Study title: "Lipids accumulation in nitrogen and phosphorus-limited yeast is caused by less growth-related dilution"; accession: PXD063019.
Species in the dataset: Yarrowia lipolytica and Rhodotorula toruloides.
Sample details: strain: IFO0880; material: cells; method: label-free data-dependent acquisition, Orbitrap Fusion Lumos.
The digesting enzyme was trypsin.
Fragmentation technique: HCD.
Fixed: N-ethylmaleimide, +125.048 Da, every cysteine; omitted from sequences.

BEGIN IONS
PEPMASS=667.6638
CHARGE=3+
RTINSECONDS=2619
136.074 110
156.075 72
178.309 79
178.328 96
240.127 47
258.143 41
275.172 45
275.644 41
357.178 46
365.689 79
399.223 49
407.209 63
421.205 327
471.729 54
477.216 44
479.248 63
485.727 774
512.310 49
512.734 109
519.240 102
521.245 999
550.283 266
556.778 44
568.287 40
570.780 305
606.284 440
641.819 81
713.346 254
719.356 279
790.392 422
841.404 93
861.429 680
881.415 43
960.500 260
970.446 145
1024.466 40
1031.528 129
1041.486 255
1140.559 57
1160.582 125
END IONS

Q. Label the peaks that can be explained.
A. 136.074 -> imm(Y); 240.127 -> b4++; 258.143 -> y2-NH3; 275.172 -> y2; 275.644 -> b5++; 357.178 -> b6++; 421.205 -> b7++; 477.216 -> b8-NH3++; 479.248 -> b4; 485.727 -> b8++; 512.734 -> b9-NH3++; 519.240 -> y4; 521.245 -> b9++; 550.283 -> b5; 570.780 -> b10++; 641.819 -> b12++; 713.346 -> b6; 719.356 -> y6; 790.392 -> y7; 841.404 -> b7; 861.429 -> y8; 960.500 -> y9; 970.446 -> b8; 1024.466 -> b9-NH3; 1031.528 -> y10; 1041.486 -> b9; 1140.559 -> b10; 1160.582 -> y11

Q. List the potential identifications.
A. RHNAAYQEAVAALSDEQK 0.99

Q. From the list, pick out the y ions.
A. y2, y4, y6, y7, y8, y9, y10 and y11.